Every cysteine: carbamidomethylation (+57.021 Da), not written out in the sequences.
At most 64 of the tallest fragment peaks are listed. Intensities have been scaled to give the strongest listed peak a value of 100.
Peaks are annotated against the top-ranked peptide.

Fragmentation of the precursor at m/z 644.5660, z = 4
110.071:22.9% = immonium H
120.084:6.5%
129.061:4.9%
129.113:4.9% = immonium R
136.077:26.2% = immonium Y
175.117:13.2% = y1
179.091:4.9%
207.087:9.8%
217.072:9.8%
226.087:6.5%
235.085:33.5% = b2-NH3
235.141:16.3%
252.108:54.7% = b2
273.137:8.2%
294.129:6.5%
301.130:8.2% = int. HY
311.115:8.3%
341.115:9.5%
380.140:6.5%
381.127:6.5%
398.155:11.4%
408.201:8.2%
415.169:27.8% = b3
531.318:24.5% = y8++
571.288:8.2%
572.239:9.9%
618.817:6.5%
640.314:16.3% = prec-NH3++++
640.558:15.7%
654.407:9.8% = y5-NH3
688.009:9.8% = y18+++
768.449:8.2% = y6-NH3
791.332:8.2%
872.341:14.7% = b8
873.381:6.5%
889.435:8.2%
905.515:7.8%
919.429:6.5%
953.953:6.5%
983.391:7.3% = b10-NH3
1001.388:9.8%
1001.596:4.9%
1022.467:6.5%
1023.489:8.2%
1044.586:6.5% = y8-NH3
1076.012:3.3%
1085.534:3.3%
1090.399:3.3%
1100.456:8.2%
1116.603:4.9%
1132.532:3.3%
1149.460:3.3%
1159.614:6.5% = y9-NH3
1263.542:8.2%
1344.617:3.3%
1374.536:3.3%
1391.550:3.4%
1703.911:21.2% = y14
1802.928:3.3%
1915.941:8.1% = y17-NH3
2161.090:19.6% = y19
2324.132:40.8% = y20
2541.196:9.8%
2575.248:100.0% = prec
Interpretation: NHYVEGGDAGNREDYINQLVRR, probability 90%
Mods: none
Elemental formula: C108H167N37O37
Precursor error: +1.0 ppm
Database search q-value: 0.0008
Observed mass: 2574.235 Da
Residues whose order the peaks leave open: N1-H2, E5-D8, A9-D14, Y15-R21

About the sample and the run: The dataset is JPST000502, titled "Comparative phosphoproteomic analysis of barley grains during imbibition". Sample details: organism: Hordeum vulgare; strain: Golden Promise; material: embryo; extract: phosphopeptide enrichment (HAMMOC, titania). Digestion protease: trypsin. The instrument in this experiment was TripleTOF 5600.